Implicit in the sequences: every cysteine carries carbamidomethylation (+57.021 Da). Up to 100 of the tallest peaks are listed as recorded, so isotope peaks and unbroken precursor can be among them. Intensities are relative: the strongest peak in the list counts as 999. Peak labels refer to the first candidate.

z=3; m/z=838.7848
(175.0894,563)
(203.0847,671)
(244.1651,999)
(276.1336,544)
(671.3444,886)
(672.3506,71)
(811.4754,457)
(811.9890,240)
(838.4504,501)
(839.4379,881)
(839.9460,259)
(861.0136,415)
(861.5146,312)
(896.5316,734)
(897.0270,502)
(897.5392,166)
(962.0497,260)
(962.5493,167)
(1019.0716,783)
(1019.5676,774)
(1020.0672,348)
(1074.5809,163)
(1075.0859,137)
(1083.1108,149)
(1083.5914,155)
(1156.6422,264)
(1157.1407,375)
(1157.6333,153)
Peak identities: a(2) at 175.0894 | b(2) at 203.0847 | y(2) at 244.1651 | internal-FQ at 276.1336 | y(14)++ at 811.4754 | y(15)++ at 861.0136 | y(15)++ iso1 at 861.5146 | y(16)++ at 896.5316 | y(16)++ iso1 at 897.0270 | y(17)++ at 962.0497 | y(17)++ iso1 at 962.5493 | y(18)++ at 1019.0716 | y(18)++ iso1 at 1019.5676 | y(18)++ iso2 at 1020.0672 | y(19)-NH3++ at 1074.5809 | y(19)-NH3++ iso1 at 1075.0859 | y(19)++ at 1083.1108 | y(20)++ at 1156.6422 | y(20)++ iso1 at 1157.1407 | y(20)++ iso2 at 1157.6333
What it could be:
1. AMFQNMAVSLIEHELIKTTLPK, strong
Calculated monoisotopic mass: 2513.3386 Da
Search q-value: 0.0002
Source protein: Large ribosomal subunit protein bL17 (rplQ, Q88QL0)
Protein positions: 19-40
Organism: Pseudomonas putida
Precursor neutral mass: 2513.333 Da
Order not shown by the fragments: A1-M2, S9-L20, P21-K22

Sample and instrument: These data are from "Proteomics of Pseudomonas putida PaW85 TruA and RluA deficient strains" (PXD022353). Source species: Pseudomonas putida KT2440. Experimental condition: strain: PaW85 (KT2440 isogenic); material: whole cells; genotype: wild type; medium: M9 glucose + casamino acids; time: mid-log phase. Cleavage enzyme: trypsin. Recorded on LTQ Orbitrap XL.